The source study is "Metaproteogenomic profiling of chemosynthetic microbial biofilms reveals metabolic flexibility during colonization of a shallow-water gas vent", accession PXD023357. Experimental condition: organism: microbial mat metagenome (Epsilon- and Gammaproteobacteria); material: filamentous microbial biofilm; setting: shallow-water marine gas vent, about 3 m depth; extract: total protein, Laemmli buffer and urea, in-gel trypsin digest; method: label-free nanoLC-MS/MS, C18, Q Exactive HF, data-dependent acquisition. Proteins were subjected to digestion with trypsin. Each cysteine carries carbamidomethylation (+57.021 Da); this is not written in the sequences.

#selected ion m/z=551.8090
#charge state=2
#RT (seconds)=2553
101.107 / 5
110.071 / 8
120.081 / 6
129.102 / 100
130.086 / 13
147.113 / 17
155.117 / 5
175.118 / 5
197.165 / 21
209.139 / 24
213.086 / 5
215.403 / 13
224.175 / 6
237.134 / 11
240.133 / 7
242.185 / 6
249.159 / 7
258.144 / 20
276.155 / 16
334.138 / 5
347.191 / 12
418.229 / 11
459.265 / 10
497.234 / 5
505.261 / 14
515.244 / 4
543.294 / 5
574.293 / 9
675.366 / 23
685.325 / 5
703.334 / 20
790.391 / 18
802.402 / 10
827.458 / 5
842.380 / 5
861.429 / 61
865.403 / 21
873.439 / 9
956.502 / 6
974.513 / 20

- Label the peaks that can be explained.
  101.107 → a1
129.102 → y1-18
130.086 → y1-17
147.113 → y1
224.175 → b2-18
242.185 → b2
258.144 → y2-18
276.155 → y2
347.191 → y3
418.229 → y4
505.261 → y5
543.294 → p-17(2+)
675.366 → y7
790.391 → y8
827.458 → b9
861.429 → y9
956.502 → b10
974.513 → y10

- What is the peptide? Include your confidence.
  KIADGLSAAEK
Probability correct: 0.99
Other possibilities: none found

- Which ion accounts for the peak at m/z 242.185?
  Identity of m/z 242.185: b2 - the first 2 residues (KI), charge 1+.